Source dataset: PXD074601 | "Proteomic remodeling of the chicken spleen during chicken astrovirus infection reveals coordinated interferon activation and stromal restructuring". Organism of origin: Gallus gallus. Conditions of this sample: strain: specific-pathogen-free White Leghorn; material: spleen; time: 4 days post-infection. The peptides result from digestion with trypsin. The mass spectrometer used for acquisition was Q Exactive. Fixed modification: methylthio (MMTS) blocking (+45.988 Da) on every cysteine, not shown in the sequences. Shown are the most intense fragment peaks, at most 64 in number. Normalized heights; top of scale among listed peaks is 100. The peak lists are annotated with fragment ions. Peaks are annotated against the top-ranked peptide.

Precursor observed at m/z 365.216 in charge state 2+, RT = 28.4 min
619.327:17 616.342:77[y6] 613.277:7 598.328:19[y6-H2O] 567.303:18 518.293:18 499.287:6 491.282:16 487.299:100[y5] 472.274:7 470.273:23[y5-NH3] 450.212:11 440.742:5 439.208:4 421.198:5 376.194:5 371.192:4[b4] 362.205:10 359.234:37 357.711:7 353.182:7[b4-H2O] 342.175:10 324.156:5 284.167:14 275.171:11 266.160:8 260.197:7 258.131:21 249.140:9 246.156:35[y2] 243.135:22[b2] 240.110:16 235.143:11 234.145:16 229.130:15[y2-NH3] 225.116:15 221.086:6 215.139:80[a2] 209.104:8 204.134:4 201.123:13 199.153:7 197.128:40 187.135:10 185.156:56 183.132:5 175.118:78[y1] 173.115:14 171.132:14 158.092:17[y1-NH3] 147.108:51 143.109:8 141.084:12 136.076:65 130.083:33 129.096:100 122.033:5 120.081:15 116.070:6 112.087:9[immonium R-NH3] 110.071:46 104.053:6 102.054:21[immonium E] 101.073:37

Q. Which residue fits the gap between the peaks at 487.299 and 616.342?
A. Between the peaks lies a gap of 129.043, matching glutamate (E), for which the residue mass is 129.043.

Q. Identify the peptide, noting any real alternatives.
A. LEAGIAR
Chance of being right: 95%

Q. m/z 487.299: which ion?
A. The signal at m/z 487.299 corresponds to y5, namely the last 5 residues (AGIAR), charge 1+.

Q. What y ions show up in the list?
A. y1, y2, y5 and y6.

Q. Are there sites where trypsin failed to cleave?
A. No missed cleavages.